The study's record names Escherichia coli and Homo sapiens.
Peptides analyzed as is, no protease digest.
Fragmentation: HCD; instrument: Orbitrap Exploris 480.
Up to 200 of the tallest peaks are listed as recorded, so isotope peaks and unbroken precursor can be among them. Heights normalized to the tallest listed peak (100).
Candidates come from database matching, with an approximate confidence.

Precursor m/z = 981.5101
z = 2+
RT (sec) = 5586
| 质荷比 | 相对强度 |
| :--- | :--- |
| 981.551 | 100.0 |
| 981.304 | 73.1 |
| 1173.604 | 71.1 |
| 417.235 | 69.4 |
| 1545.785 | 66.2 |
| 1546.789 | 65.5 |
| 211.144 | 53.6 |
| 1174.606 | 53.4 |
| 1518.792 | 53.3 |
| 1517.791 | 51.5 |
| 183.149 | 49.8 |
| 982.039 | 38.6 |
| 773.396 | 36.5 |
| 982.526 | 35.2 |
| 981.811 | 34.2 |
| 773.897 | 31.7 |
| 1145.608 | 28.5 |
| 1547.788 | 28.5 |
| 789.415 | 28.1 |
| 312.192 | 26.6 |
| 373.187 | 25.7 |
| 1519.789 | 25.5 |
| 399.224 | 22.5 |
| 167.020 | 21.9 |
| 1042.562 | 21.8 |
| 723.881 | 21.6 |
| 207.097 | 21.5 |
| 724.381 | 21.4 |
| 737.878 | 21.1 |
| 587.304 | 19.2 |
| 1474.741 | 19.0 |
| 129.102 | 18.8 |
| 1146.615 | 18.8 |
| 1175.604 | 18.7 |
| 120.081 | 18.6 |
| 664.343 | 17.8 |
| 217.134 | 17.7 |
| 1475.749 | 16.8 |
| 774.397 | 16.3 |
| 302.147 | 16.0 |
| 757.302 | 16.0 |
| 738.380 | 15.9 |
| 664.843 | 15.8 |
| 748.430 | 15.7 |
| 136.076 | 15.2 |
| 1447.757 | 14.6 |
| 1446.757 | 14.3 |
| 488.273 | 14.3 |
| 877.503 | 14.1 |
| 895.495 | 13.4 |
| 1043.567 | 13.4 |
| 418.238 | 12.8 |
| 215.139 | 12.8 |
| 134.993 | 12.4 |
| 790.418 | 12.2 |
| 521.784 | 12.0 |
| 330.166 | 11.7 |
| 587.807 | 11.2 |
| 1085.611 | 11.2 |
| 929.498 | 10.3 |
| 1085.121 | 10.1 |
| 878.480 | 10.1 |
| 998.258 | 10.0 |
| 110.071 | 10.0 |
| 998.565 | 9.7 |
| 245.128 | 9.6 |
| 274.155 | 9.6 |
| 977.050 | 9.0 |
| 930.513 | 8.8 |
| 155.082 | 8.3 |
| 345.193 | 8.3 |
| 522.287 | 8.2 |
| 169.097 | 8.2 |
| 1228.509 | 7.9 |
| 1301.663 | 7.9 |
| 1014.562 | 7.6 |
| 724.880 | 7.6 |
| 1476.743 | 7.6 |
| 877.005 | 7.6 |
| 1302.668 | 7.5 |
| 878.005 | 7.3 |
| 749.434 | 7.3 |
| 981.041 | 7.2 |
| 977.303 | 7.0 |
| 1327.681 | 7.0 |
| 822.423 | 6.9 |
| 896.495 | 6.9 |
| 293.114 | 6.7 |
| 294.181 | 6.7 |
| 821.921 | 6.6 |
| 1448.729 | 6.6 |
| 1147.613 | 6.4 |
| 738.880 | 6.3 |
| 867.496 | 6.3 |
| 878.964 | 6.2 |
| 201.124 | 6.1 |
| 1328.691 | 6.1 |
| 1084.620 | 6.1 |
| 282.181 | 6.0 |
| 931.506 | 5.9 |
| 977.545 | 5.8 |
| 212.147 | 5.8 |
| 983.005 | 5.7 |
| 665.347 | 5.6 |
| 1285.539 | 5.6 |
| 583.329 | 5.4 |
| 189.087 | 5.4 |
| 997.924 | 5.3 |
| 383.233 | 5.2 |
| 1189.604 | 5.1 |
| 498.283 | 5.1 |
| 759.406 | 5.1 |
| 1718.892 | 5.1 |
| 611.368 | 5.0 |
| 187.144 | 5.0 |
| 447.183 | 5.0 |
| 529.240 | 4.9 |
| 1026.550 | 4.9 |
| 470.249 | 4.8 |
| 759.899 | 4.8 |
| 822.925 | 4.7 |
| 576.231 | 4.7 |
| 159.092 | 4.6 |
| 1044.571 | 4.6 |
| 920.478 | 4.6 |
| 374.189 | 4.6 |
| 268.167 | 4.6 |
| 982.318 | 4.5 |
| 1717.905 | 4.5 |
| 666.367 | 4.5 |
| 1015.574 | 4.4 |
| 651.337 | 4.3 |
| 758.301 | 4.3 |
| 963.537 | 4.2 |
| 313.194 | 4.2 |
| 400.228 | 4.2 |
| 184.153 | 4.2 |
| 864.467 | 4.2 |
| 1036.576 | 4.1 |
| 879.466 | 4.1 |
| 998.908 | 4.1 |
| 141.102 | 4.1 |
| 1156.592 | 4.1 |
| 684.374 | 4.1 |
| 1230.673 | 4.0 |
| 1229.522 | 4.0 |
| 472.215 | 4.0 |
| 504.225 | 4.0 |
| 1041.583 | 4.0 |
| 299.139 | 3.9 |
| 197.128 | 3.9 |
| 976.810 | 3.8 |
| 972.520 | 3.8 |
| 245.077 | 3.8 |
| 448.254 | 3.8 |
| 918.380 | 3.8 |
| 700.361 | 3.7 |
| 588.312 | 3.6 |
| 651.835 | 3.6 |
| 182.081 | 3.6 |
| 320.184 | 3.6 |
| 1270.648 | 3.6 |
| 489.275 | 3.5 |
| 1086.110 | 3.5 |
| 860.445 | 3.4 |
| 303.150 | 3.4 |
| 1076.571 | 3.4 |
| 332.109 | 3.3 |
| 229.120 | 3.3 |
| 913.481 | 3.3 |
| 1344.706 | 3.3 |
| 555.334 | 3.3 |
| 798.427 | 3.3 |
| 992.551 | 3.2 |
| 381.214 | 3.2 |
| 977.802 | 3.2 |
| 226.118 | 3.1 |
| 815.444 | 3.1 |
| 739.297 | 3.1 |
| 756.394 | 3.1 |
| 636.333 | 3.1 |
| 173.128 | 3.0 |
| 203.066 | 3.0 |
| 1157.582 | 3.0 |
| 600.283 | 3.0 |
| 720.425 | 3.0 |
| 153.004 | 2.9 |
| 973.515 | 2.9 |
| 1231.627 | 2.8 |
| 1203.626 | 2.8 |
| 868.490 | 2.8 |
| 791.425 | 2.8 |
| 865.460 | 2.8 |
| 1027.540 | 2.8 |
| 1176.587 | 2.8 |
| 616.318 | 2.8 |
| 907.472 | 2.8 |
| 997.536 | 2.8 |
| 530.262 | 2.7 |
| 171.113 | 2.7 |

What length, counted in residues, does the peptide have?
17 amino acid residues.

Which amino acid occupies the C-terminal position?
It is serine (S).

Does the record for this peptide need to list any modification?
None to report.

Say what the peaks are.
207.097 is y2 +TS, 320.184 is y3 +L, 417.235 is y4 +P, 488.273 is y5 +A, 789.415 is y8 +PGF, 1717.905 is y15, 245.128 is b2 +PF, 498.283 is b4 +PR, 611.368 is b5 +L, 748.430 is b6 +H, 895.495 is b7 +F, 1042.562 is b8 +F, 521.784 is b8²⁺, 1173.604 is b9 +M, 587.304 is b9²⁺, 1270.648 is b10 +P, 1327.681 is b11 +G, 664.343 is b11²⁺, 1474.741 is b12 +F, 737.878 is b12²⁺, 1545.785 is b13 +A, 773.396 is b13²⁺, 821.921 is b14²⁺ +P, 189.087 is y2-H2O, 399.224 is y4-H2O, 920.478 is b16-NH3²⁺, 217.134 is a2, 867.496 is a7, 1014.562 is a8, 1145.608 is a9, 1446.757 is a12, 1517.791 is a13, 141.102 is int AP-CO, 155.082 is int PG, 169.097 is int AP, 183.149 is int PL-CO, 187.144 is int LT-CO, 197.128 is int LT-H2O, 211.144 is int PL, 215.139 is int LT, 282.181 is int APL, 294.181 is int PLT-H2O, 312.192 is int PLT, 373.187 is int PGFA, 583.329 is int PGFAPL, 110.071 is immonium H, 120.081 is immonium F, 184.153 is int PL-CO 13C, 212.147 is int PL 13C, 313.194 is int PLT 13C, 374.189 is int PGFA 13C, 400.228 is y4-H2O 13C, 418.238 is y4 13C, 489.275 is y5 13C, 522.287 is b8²⁺ 13C, 587.807 is b9²⁺ 13C, 588.312 is b9²⁺ 13C2, 664.843 is b11²⁺ 13C, 665.347 is b11²⁺ 13C2, 738.380 is b12²⁺ 13C, 738.880 is b12²⁺ 13C2, 749.434 is b6 13C, 773.897 is b13²⁺ 13C, 774.397 is b13²⁺ 13C2, 790.418 is y8 13C, 791.425 is y8 13C2, 822.423 is b14²⁺ 13C, 822.925 is b14²⁺ 13C2, 896.495 is b7 13C, 1015.574 is a8 13C, 1043.567 is b8 13C, 1044.571 is b8 13C2, 1146.615 is a9 13C, 1147.613 is a9 13C2, 1174.606 is b9 13C, 1175.604 is b9 13C2, 1328.691 is b11 13C, 1447.757 is a12 13C, 1475.749 is b12 13C, 1476.743 is b12 13C2, 1518.792 is a13 13C, 1519.789 is a13 13C2, 1546.789 is b13 13C, 1547.788 is b13 13C2

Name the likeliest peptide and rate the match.
PFPRLHFFMPGFAPLTS
Probability: 0.99

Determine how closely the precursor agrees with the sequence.
Expected m/z 981.5084; deviation +1.8 ppm.

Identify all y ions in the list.
y2, y3, y4, y5, y8 and y15.

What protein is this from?
Tubulin beta-4A chain (TUBB4A, P04350, Homo sapiens), residues 259 to 275 (other genes whose proteins hold it: 7).